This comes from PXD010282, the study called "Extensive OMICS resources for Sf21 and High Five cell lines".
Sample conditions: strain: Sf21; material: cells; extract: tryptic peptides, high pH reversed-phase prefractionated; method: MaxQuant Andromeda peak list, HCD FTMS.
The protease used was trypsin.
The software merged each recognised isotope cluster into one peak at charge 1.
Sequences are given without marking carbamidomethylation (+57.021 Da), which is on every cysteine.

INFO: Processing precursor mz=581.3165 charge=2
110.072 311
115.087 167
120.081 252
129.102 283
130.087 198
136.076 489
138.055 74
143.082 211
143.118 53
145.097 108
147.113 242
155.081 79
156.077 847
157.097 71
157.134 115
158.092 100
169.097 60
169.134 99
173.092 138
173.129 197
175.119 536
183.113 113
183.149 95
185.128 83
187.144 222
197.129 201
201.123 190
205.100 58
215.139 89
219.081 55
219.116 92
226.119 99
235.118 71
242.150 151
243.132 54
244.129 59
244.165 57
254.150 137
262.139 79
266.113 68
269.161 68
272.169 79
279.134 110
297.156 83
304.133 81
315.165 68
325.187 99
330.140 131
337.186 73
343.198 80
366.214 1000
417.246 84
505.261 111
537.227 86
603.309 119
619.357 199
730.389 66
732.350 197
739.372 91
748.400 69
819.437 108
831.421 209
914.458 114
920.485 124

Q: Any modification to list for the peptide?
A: Negative.

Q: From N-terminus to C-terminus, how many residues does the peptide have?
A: The peptide is 12 residues long.

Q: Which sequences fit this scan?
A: AAVTAEGPVPIH
Reliability: 0.99

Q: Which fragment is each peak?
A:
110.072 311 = imm. H
115.087 167 = a2
120.081 252 = unknown
129.102 283 = unknown
130.087 198 = unknown
136.076 489 = unknown
138.055 74 = unknown
143.082 211 = b2
143.118 53 = unknown
145.097 108 = unknown
147.113 242 = unknown
155.081 79 = unknown
156.077 847 = y1
157.097 71 = unknown
157.134 115 = unknown
158.092 100 = unknown
169.097 60 = unknown
169.134 99 = unknown
173.092 138 = unknown
173.129 197 = unknown
175.119 536 = unknown
183.113 113 = unknown
183.149 95 = unknown
185.128 83 = unknown
187.144 222 = unknown
197.129 201 = unknown
201.123 190 = unknown
205.100 58 = unknown
215.139 89 = unknown
219.081 55 = unknown
219.116 92 = unknown
226.119 99 = unknown
235.118 71 = unknown
242.150 151 = b3
243.132 54 = unknown
244.129 59 = unknown
244.165 57 = unknown
254.150 137 = internal GPV
262.139 79 = unknown
266.113 68 = unknown
269.161 68 = y2
272.169 79 = unknown
279.134 110 = unknown
297.156 83 = unknown
304.133 81 = unknown
315.165 68 = unknown
325.187 99 = b4-H2O
330.140 131 = unknown
337.186 73 = unknown
343.198 80 = b4
366.214 1000 = y3
417.246 84 = unknown
505.261 111 = unknown
537.227 86 = unknown
603.309 119 = unknown
619.357 199 = y6
730.389 66 = y7-H2O
732.350 197 = unknown
739.372 91 = unknown
748.400 69 = y7
819.437 108 = y8
831.421 209 = unknown
914.458 114 = unknown
920.485 124 = y9

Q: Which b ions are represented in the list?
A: b2, b3 and b4.